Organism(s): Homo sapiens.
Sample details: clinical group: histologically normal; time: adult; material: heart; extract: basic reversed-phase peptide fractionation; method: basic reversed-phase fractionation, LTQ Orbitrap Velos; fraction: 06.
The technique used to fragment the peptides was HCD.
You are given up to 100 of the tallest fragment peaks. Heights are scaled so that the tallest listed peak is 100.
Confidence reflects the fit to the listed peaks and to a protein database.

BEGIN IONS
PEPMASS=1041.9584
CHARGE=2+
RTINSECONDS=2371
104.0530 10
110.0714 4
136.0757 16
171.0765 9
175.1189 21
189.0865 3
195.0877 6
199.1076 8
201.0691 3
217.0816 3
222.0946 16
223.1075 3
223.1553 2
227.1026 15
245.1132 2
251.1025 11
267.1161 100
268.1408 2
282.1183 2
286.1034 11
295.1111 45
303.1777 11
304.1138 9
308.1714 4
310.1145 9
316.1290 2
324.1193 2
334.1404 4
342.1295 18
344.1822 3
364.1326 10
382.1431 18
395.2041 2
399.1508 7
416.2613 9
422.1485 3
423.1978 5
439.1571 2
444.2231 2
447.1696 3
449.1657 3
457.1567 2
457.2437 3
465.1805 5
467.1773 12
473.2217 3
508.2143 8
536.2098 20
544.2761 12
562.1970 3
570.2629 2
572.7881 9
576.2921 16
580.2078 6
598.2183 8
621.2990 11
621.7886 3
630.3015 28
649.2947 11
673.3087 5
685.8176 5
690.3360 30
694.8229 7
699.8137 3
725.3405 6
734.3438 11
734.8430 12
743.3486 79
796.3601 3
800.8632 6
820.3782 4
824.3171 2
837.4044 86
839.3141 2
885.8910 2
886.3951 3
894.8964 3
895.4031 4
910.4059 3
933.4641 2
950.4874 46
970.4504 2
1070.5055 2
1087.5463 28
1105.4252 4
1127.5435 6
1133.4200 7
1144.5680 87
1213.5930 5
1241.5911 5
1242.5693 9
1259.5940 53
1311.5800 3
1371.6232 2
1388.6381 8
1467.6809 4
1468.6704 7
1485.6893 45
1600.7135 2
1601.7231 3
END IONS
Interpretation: MYSTDPEN[Deamidated]GHIFNC[Carbamidomethyl]IQR (0.99)
Chemical formula: C88H131N25O30S2 | Error: +4.2 ppm | Explained intensity: 90% | Bonds covered: 15 of 16 | Species: Homo sapiens | Neutral mass: 2081.902 Da
Assignments: {"immonium M": 104.05, "immonium H": 110.07, "immonium Y": 136.08, "internal ST-H2O": 171.08, "y1": 175.12, "internal ST": 189.09, "internal GH": 195.09, "internal PE-CO": 199.11, "internal TD": 217.08, "internal YS-CO": 223.11, "internal PE": 227.10, "internal YS": 251.10, "a2": 267.12, "internal STD-H2O": 286.10, "b2": 295.11, "y2": 303.18, "internal STD": 304.11, "internal GHI": 308.17, "internal N[Deamidated]GH": 310.11, "internal DPE-H2O": 324.12, "internal DPE": 342.13, "b3-H2O": 364.13, "b3": 382.14, "internal PEN[Deamidated]G": 399.15, "y3": 416.26, "internal FNC[Carbamidomethyl]": 422.15, "internal N[Deamidated]GHI": 423.20, "internal EN[Deamidated]GH": 439.16, "internal DPEN[Deamidated]": 457.16, "b4-H2O": 465.18, "internal YSTD": 467.18, "internal PEN[Deamidated]GH": 536.21, "y8(2+)": 544.28, "y9(2+)": 572.79, "y4": 576.29, "b5-H2O": 580.21, "b5": 598.22, "y10-NH3(2+)": 621.79, "y10(2+)": 630.30, "internal PEN[Deamidated]GHI": 649.29, "y5-NH3": 673.31, "y11-H2O(2+)": 685.82, "y5": 690.34, "y11(2+)": 694.82, "y12-H2O(2+)": 734.34, "y12-H2O(2+) 13C": 734.84, "y12(2+)": 743.35, "y13(2+)": 800.86, "y6-NH3": 820.38, "b7": 824.32, "y6": 837.40, "y15-H2O(2+)": 885.89, "y15-NH3(2+)": 886.40, "y15(2+)": 894.90, "y15(2+) 13C": 895.40, "y7-NH3": 933.46, "y7": 950.49, "y8": 1087.55, "a10": 1105.43, "y9-NH3": 1127.54, "b10": 1133.42, "y9": 1144.57, "y10-NH3": 1242.57, "y10": 1259.59, "y11-NH3": 1371.62, "y11": 1388.64, "y12-H2O": 1467.68, "y12-NH3": 1468.67, "y12": 1485.69, "y13": 1600.71, "y13 13C": 1601.72}